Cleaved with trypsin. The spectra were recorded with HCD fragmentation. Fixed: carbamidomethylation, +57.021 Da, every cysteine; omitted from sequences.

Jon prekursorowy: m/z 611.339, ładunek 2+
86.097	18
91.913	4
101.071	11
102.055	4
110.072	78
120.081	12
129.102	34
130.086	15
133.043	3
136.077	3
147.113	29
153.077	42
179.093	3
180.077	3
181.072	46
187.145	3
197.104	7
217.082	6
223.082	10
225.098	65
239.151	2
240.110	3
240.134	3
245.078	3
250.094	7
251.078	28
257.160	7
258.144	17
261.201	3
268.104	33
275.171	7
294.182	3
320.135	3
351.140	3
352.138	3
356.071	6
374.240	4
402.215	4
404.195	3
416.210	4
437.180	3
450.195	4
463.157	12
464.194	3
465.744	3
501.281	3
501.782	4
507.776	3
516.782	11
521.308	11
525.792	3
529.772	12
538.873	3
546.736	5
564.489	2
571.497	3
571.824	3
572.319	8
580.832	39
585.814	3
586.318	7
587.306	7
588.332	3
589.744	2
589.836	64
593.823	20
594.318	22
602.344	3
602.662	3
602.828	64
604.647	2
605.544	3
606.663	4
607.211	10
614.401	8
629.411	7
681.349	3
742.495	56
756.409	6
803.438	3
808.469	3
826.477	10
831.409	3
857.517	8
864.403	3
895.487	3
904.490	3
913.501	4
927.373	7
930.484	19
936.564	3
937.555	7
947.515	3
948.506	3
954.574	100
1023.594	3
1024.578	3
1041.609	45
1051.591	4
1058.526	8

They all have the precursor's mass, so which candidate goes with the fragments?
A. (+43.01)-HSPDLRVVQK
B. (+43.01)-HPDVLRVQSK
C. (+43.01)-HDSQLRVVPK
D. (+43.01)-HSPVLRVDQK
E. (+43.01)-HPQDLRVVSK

A. Match counts for b and y ions: 12 for A, 4 for B, 4 for C, 9 for D and 4 for E.

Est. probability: 0.99
Ion assignments: y(1) at 147.113 | y(2) at 275.171 | y(3) at 374.240 | y(5) at 629.411 | y(6) at 742.495 | y(7) at 857.517 | y(8) at 954.574 | y(9) at 1041.609 | y(9)^2 at 521.308 | b(1) at 181.072 | b(2) at 268.104 | b(8) at 947.515 | y(1)-H2O at 129.102 | y(1)-NH3 at 130.086 | y(2)-H2O at 257.160 | y(2)-NH3 at 258.144 | y(8)-H2O at 936.564 | y(8)-NH3 at 937.555 | y(9)-H2O at 1023.594 | y(9)-NH3 at 1024.578 | b(2)-H2O at 250.094 | b(7)-NH3 at 831.409 | b(7)-NH3^2 at 416.210 | b(8)-NH3 at 930.484 | b(8)-NH3^2 at 465.744 | b(9)-NH3^2 at 529.772 | a(1) at 153.077 | a(2) at 240.110 | precursor-NH3^2 at 602.828 | immonium L/I at 86.097 | immonium Q at 101.071 | immonium H at 110.072